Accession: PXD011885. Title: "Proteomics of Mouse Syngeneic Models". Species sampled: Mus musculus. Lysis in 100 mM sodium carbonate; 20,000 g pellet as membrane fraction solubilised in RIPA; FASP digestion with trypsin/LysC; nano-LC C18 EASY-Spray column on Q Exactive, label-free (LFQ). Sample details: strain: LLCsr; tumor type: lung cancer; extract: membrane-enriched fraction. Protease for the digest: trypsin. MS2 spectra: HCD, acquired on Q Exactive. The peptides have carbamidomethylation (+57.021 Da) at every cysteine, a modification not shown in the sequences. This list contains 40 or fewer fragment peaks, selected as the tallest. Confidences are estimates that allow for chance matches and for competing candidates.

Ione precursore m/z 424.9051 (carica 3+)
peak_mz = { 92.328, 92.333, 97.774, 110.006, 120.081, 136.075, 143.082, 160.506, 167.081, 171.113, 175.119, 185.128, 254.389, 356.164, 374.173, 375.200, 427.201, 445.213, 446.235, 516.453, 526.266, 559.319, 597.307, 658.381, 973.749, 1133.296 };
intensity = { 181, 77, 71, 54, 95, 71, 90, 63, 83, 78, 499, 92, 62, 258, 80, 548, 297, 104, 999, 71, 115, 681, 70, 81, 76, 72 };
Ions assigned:
  175.12 y(1) +R
  375.20 y(3) +AE
  446.24 y(4) +A
  559.32 y(5) +L
  658.38 y(6) +V
  374.17 b(3) +EML
  445.21 b(4) +A
  356.16 b(3)-H2O
  427.20 b(4)-H2O
  526.27 b(5)-H2O
  597.31 b(6)-H2O
  143.08 internal AA
  171.11 internal AV
  185.13 internal LA
Proposed peptide: EMLAVAVLAAER
Probability correct: 99%
Modified residues: none; Monoisotopic mass: 1271.6908 Da; Intensity explained: 80%; Bonds covered: 7 of 11; From protein: Golgi-resident adenosine 3',5'-bisphosphate 3'-phosphatase (Bpnt2, Q80V26); Order not fixed by the main ion series: E1-L3, V5-A6, A10-E11